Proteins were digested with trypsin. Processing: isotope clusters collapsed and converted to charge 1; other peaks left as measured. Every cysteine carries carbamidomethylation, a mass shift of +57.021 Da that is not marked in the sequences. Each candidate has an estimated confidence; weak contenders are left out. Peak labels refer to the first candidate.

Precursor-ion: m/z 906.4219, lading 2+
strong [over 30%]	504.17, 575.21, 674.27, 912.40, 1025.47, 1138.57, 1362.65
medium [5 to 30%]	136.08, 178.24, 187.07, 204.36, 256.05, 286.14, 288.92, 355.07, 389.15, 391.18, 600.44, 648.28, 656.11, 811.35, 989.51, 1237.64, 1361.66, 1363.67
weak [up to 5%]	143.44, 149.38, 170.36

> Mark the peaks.
391.18 [y(3)+ +EDK] | 648.28 [y(6)+ +GAE] | 811.35 [y(7)+ +Y] | 912.40 [y(8)+ +T] | 1025.47 [y(9)+ +L] | 1138.57 [y(10)+ +L] | 1237.64 [y(11)+ +V] | 389.15 [b(3)+ +[Gln->pyro-Glu]-QNY] | 504.17 [b(4)+ +D] | 575.21 [b(5)+ +A] | 674.27 [b(6)+ +V] | 187.07 [int DA] | 286.14 [int DAV] | 136.08 [Imm-Y]

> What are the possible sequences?
[Gln->pyro-Glu]-QNYDAVLLTYGAEEDK
How sure: high

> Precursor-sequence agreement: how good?
Taking 906.4203 as the calculated m/z, the error equals +1.7 ppm.

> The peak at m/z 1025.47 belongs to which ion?
m/z 1025.47, ion y(9)+, the last 9 residues (LTYGAEEDK), charge 1+.

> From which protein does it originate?
NADPH:adrenodoxin oxidoreductase, mitochondrial (LOC113492602, A0A7E5VCB2, Trichoplusia ni), residues 105 to 120.

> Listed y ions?
y3, y6, y7, y8, y9, y10 and y11.